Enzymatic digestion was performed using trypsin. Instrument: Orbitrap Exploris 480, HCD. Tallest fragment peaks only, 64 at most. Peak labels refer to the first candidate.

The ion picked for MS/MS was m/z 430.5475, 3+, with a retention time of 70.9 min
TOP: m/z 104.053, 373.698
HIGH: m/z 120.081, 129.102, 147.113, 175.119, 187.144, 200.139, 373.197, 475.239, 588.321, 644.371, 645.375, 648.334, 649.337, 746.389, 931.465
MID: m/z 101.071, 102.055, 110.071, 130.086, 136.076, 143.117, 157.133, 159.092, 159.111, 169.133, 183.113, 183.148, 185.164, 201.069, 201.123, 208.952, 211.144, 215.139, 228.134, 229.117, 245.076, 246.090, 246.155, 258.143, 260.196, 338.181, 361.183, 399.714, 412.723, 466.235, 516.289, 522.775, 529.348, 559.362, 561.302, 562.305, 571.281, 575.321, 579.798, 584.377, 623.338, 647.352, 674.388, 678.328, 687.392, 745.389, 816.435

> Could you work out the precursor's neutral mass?
1288.621 Da, calculated as (m/z − 1.00728) × 3.

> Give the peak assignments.
- 104.053: immonium M
- 588.321: y4
- 475.239: y3
- 931.465: y7
- 175.119: y1
- 136.076: immonium Y
- 466.235: y7++
- 816.435: y6
- 687.392: y5
- 338.181: y2
- 571.281: y9-NH3++
- 110.071: immonium H
- 246.090: b2
- 102.055: immonium E
- 522.775: y8++
- 399.714: y6-H2O++
- 579.798: y9++

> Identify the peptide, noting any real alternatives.
MNLDEVLHYR (0.99)